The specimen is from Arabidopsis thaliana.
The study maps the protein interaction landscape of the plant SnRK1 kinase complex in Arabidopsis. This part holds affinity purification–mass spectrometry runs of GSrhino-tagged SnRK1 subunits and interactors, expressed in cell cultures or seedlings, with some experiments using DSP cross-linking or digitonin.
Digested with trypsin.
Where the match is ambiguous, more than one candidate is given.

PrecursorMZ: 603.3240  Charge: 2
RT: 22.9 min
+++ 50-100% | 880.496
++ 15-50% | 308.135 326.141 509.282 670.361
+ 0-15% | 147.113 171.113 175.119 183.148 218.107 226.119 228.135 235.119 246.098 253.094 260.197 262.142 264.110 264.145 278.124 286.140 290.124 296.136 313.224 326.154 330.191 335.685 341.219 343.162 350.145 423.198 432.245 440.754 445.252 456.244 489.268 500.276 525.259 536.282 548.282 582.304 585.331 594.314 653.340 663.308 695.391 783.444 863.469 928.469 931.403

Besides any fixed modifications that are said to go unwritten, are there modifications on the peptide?
No.

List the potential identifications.
#1 TSHPLPQGVNR (0.99)

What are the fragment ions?
175.119: y1
445.252: y4
670.361: y6
335.685: y6++
783.444: y7
880.496: y8
440.754: y8++
509.282: y9++
326.141: b3
423.198: b4
536.282: b5
653.340: y6-NH3
863.469: y8-NH3
432.245: y8-NH3++
308.135: b3-H2O
594.314: precursor-H2O++
226.119: int. PQ
235.119: int. HP

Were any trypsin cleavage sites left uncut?
It has none.

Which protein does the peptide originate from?
30-kDa cleavage and polyadenylation specificity factor 30 (CPSF30, A9LNK9), residues 228 to 238; the same sequence is also encoded elsewhere (other genes: 2).

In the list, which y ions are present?
y1, y4, y6, y7, y8 and y9.